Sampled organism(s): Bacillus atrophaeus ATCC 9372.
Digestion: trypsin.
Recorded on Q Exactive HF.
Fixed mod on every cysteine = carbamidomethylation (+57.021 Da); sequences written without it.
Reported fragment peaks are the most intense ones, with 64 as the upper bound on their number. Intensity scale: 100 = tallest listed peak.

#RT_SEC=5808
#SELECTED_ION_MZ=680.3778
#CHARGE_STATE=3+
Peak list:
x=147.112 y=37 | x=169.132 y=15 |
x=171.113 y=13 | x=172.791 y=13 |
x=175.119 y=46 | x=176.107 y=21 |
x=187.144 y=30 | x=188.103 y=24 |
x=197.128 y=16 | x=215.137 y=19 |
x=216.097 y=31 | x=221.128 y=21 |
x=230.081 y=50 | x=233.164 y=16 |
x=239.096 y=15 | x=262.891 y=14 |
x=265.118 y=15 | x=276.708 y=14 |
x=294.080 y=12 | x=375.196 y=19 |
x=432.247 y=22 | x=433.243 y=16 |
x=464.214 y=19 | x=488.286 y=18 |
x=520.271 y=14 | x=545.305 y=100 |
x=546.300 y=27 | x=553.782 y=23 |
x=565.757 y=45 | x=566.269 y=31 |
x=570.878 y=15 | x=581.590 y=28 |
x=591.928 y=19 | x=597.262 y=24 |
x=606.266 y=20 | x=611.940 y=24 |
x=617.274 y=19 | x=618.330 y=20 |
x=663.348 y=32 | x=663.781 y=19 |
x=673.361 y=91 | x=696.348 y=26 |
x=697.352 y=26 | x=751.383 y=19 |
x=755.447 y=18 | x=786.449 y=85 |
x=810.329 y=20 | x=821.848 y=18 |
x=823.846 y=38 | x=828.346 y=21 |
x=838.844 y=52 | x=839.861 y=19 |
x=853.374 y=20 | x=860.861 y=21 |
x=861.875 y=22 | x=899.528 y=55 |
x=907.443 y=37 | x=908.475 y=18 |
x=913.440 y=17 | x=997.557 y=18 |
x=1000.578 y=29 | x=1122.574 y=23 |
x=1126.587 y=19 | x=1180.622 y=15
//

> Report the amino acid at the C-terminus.
Arginine, R.

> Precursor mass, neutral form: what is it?
2038.112 Da, from (m/z − 1.00728) × 3.

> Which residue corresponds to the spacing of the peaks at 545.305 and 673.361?
Delta = 128.056; match: glutamine (Q) (residue mass 128.059).

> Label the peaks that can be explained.
545.305 = y(5), 673.361 = y(6), 786.449 = y(7), 899.528 = y(8), 175.119 = y(1), 216.097 = b(2), 1000.578 = y(9), 697.352 = b(6)-H2O, 188.103 = y(3)^2, 1122.574 = b(10)-H2O, 618.330 = b(11)-H2O^2, 375.196 = y(3), 488.286 = y(4), 520.271 = b(9)^2

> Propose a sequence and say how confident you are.
NTLEKEPNLTLLQGIAER
Match probability: 0.99